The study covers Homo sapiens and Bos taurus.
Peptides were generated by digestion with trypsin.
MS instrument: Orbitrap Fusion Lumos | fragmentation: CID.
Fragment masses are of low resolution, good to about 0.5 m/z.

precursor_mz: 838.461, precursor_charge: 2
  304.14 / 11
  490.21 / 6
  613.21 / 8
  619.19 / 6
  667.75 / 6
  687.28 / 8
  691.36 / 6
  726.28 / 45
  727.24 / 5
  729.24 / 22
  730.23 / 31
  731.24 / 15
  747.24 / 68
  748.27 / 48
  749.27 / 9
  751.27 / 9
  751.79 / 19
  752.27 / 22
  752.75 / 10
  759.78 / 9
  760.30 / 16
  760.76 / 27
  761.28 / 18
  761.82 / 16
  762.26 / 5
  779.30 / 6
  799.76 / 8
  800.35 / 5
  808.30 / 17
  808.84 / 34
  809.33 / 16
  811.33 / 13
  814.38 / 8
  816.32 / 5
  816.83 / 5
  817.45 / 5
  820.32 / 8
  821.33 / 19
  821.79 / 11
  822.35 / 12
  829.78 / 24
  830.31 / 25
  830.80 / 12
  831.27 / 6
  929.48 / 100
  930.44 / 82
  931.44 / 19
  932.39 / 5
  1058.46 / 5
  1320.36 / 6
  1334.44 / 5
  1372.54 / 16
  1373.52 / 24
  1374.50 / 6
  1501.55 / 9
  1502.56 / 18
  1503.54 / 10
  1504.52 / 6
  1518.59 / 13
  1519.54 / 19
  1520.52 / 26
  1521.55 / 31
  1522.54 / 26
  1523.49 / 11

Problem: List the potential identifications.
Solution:
1. [+229.1629]-LNK[+229.1629]DQWEER [fairly high, 95%]

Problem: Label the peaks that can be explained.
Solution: 304.14 is y2, 619.19 is y4, 729.24 is y5-H2O, 730.23 is y5-NH3, 731.24 is y5-NH3+i, 747.24 is y5, 814.38 is b3, 829.78 is p-H2O^2, 929.48 is b4, 1372.54 is b7

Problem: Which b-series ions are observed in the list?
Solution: b3, b4 and b7.

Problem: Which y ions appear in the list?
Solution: y2, y4 and y5.

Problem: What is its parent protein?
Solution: Moesin (MSN, P26038, Homo sapiens), residues 163 to 171 (shared; other genes: 1).

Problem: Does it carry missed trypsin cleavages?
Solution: The chain stayed uncut after K3, which makes 1.